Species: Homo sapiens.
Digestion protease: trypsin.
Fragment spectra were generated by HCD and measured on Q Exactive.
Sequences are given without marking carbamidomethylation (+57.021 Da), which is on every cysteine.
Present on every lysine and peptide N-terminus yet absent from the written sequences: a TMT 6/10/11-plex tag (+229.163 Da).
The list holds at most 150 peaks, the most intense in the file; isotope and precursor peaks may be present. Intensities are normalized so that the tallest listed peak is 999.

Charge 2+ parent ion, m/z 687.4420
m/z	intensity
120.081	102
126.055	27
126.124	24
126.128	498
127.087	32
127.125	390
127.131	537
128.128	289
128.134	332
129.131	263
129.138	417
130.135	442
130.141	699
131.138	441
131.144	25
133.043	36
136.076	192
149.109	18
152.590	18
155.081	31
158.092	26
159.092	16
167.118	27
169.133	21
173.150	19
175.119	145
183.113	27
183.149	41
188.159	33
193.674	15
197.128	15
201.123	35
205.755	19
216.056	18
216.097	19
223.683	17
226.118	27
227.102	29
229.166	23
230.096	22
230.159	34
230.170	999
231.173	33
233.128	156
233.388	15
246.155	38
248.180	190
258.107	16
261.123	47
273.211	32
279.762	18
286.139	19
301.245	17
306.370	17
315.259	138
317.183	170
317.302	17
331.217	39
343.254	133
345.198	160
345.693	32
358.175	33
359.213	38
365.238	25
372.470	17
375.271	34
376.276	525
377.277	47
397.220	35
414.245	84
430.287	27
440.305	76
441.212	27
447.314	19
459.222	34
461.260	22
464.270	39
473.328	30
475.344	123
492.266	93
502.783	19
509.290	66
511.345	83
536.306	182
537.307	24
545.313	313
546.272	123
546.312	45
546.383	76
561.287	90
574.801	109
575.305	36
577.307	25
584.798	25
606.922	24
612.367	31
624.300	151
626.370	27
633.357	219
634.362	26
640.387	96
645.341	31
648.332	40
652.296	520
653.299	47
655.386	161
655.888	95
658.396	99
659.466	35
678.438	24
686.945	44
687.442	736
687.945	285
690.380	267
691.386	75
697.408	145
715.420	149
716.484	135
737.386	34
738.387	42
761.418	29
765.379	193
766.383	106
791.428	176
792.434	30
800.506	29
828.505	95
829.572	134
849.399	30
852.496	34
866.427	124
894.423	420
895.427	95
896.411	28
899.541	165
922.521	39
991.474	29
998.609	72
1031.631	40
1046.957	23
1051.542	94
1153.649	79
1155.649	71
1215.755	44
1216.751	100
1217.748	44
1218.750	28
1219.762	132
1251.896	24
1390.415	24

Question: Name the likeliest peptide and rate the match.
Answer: ISDLGLAVK (almost certain)

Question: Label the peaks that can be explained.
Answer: 126.124 reporter, 126.128 reporter, 127.125 reporter, 127.131 reporter, 128.128 reporter, 128.134 reporter, 129.131 reporter, 129.138 reporter, 130.135 reporter, 130.141 reporter, 131.138 reporter, 131.144 reporter, 230.170 intact tag, 231.173 intact tag 13C, 286.139 internal-DLG, 315.259 a1, 343.254 b1, 376.276 y1, 377.277 y1 13C, 430.287 b2, 475.344 y2, 545.313 b3, 546.312 b3 13C, 546.383 y3, 640.387 b4-H2O, 658.396 b4, 659.466 y4, 678.438 precursor-H2O²⁺, 687.442 precursor²⁺, 687.945 precursor²⁺ 13C, 697.408 b5-H2O, 715.420 b5, 716.484 y5, 800.506 a6, 828.505 b6, 829.572 y6, 899.541 b7, 998.609 b8, 1031.631 y8